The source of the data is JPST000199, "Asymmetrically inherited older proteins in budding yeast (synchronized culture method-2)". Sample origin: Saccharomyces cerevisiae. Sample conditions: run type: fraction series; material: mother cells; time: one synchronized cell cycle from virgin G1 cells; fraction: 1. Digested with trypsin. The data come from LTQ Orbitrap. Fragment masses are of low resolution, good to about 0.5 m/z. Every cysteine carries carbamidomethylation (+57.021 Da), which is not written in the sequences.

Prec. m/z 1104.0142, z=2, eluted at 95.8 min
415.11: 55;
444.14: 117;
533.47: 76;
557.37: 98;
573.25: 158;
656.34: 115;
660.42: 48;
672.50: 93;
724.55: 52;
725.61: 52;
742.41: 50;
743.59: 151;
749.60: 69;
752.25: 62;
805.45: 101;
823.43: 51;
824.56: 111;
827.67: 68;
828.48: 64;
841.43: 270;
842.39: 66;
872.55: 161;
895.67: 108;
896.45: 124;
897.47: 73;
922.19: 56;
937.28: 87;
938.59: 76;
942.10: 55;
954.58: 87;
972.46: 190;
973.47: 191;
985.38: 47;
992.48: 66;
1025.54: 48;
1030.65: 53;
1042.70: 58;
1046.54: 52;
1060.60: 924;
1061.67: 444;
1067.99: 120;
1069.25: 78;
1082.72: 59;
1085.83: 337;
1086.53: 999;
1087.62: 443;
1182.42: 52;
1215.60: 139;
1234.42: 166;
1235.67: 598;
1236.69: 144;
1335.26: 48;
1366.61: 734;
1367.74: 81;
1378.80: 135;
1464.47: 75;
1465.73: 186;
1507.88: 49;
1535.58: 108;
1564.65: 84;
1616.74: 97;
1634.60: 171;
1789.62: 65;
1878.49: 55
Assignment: DSTNPNLVMPIEFTDEEQK - high, 99%
Molecular formula: C94H147N23O36S
Calculated monoisotopic mass: 2206.0100 Da
Mass error: +1.8 ppm
Matched intensity: 31%
Neutral mass: 2206.014 Da
Assigned peaks: 533.47: y4; 742.41: b7; 823.43: b8-H2O; 824.56: b8-NH3; 841.43: b8; 842.39: b8 isotope; 895.67: y15++; 896.45: y7; 897.47: y7 isotope; 954.58: b9-H2O; 972.46: b9; 1025.54: y8; 1046.54: y18++; 1235.67: y10; 1236.69: y10 isotope; 1366.61: y11; 1367.74: y11 isotope; 1465.73: y12